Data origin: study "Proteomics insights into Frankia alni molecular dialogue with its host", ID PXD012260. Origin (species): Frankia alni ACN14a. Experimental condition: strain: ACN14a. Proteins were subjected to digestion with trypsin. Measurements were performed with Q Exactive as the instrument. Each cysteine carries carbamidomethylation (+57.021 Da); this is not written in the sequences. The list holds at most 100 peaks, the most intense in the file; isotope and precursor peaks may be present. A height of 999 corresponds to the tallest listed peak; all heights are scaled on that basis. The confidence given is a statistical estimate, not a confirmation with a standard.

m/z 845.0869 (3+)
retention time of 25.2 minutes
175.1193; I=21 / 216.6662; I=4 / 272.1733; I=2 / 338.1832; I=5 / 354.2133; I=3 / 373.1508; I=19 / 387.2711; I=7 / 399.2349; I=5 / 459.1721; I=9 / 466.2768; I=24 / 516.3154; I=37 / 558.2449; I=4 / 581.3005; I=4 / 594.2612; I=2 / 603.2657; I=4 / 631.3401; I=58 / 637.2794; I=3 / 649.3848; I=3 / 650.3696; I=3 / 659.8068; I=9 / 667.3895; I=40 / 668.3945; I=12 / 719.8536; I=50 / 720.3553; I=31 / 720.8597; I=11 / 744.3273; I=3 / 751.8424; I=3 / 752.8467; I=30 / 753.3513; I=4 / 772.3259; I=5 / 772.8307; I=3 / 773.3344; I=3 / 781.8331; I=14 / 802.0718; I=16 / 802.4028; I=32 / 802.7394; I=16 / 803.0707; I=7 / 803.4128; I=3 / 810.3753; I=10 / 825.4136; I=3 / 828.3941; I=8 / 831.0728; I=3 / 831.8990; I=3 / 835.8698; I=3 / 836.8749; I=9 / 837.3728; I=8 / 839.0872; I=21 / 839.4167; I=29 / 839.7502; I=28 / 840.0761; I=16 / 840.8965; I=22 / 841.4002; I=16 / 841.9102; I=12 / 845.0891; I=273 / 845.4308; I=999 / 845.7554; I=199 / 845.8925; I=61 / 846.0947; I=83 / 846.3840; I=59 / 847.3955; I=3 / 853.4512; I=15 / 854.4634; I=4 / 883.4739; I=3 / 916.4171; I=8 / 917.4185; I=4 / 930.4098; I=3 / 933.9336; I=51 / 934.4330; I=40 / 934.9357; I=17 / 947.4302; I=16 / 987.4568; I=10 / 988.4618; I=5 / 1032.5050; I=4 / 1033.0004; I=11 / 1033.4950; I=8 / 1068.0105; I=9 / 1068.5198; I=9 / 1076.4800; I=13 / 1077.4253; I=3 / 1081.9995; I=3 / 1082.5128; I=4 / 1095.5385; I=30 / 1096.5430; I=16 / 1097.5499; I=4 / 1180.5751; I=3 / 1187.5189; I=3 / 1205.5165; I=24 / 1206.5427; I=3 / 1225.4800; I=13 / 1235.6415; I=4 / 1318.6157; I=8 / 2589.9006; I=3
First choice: ELRAPSAASPDGERAGDADQPAPVR, 90%
Modifications: none | Molecular formula: C104H169N35O39 | Intensity explained: 31% | Cleavages seen: 9 of 24 | From protein: Acetyltransferase (FRAAL2171, Q0RNR6) | Organism: Frankia alni | Residues whose order the peaks leave open: L2-R3, P5-S9, P10-D11, G12-D17, A18-D19, Q20-A22, P23-V24
Identified fragments:
ion	m/z
y(1)	175.1193
y(3)-NH3	354.2133
b(3)	399.2349
y(6)-NH3	650.3696
y(6)	667.3895
y(6)+i	668.3945
y(14)^2	719.8536
y(14)^2+i	720.3553
y(14)^2+2i	720.8597
y(24)^3	802.0718
y(24)^3+i	802.4028
y(24)^3+2i	802.7394
y(24)^3+3i	803.0707
b(17)-H2O^2	831.8990
prec-H2O^3	839.0872
prec-H2O^3+i	839.4167
prec-H2O^3+2i	839.7502
b(17)^2	840.8965
b(17)^2+i	841.4002
prec^3	845.0891
y(8)	853.4512
b(9)	883.4739
b(19)^2	933.9336
b(19)^2+i	934.4330
b(19)^2+2i	934.9357
y(21)^2	1032.5050
y(22)^2	1068.0105
y(22)^2+i	1068.5198
b(22)^2	1081.9995
b(11)	1095.5385
b(11)+i	1096.5430
b(11)+2i	1097.5499
Apparently also in the isolation window: ADWIEEHNDDYRK (2+, m/z 845.88): b(3) 373.1508, y(3) 466.2768, y(4) 581.3005, y(6) 810.3753, y(7) 947.4302, y(8) 1076.4800, y(9) 1205.5165, b(10) 1225.4800